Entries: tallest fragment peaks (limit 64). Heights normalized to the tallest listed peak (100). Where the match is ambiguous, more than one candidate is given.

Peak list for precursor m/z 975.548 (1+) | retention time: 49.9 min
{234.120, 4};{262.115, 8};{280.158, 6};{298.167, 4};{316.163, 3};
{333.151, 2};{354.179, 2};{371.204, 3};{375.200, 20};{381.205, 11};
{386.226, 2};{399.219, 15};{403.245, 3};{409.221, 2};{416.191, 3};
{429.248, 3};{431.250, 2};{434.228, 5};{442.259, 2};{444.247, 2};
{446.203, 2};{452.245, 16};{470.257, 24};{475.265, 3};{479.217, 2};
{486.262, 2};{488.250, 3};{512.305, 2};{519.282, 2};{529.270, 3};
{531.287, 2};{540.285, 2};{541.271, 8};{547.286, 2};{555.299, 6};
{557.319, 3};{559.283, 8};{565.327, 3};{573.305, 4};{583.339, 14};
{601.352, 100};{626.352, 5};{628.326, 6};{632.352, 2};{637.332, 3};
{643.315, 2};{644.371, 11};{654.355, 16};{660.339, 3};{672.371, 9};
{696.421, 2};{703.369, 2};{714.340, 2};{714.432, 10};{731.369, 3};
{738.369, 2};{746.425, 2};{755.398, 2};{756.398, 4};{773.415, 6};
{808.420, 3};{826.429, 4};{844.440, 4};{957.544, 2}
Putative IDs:
- NFIPTVTAI - very strong, 99%
Modified residues: none; Monoisotopic mass: 974.5437 Da; Share of listed intensity explained: 64%; Bond coverage: 6 of 8; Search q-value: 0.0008; Protein: Protein c-Fos (FOS, P01100); Neutral mass: 974.541 Da
Labelled peaks: 403.245 is y_4, 601.352 is y_6, 714.432 is y_7, 262.115 is b_2, 375.200 is b_3, 573.305 is b_5, 672.371 is b_6, 773.415 is b_7, 844.440 is b_8, 583.339 is y_6-H2O, 696.421 is y_7-H2O, 555.299 is b_5-H2O, 654.355 is b_6-H2O, 755.398 is b_7-H2O, 756.398 is b_7-NH3, 826.429 is b_8-H2O, 234.120 is a_2, 644.371 is a_6, 957.544 is precursor-H2O, 399.219 is PTVT internal, 470.257 is PTVTA internal

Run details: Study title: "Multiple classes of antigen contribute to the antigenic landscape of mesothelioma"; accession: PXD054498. Sample species: Homo sapiens. Sample conditions: material: pleural effusion cells; clinical group: epithelioid malignant pleural mesothelioma; extract: HLA class I peptides (W6/32 immunoprecipitation). No protease step here; the peptides were measured undigested. Analysis was carried out on Bruker Daltonics timsTOF series.